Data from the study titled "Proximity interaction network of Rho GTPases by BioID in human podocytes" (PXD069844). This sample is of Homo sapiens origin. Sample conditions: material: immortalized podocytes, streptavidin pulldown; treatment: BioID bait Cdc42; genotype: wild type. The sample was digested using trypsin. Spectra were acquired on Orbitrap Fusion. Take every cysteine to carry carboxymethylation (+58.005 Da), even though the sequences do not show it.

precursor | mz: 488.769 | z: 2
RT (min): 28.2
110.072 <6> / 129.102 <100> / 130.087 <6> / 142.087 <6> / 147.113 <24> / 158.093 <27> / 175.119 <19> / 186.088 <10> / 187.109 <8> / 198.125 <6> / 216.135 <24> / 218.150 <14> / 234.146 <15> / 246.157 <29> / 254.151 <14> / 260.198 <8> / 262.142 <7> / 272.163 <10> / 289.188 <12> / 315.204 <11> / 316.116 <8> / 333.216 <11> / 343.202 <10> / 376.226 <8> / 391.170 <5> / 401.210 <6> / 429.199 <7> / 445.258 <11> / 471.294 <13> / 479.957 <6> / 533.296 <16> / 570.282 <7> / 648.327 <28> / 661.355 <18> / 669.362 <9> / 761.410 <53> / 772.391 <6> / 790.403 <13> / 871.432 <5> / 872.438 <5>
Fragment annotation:
147.113	y1
234.146	y2
333.216	y3
533.296	y5
648.327	y6
761.410	y7
445.258	y8^2
216.135	b2
129.102	y1-H2O
130.087	y1-NH3
315.204	y3-H2O
198.125	b2-H2O
316.116	DAE internal
429.199	LDAE internal
Best candidate: SKLDAEVSK - 0.99
Monoisotopic mass: 975.5237 Da
Intensity explained: 53%
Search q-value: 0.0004
Source protein: Catenin alpha-1 (CTNNA1, P35221)
Position in protein: 696-704
Taxon: Homo sapiens
Precursor neutral mass: 975.523 Da
Order not fixed by the main ion series: A5-E6